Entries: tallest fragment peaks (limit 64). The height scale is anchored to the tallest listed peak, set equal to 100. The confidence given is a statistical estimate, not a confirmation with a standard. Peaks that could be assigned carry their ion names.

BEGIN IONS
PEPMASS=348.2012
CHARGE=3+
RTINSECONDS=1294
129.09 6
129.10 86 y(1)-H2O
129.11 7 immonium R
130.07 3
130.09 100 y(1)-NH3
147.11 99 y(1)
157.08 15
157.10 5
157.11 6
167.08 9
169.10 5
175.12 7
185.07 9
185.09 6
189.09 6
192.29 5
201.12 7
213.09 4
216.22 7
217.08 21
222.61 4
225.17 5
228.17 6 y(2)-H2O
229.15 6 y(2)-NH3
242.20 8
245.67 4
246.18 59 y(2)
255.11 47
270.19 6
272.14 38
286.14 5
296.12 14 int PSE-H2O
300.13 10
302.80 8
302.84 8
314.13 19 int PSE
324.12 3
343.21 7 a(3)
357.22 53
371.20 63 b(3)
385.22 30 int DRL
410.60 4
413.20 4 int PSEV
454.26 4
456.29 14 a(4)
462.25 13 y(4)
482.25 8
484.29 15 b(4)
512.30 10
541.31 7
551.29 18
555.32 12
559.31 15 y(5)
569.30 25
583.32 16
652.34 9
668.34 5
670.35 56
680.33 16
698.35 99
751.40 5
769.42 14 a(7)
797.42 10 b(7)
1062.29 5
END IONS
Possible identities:
- VDRLPSEVK (confident, 99%)
Modified residues: none
Theoretical neutral mass: 1041.5819 Da
Intensity explained: 48%
Organism: Proteus mirabilis
Residues the ladder does not order: V1-R3, S6-E7

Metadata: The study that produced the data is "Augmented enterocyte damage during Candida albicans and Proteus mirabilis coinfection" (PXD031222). Species listed for the study: Candida albicans and Proteus mirabilis HI4320. Recorded for this sample: strain: HI4320; medium: KBM cell culture medium; treatment: none (unconditioned medium); time: 5 h. The digesting enzyme was trypsin. Mass spectrometer: Q Exactive HF.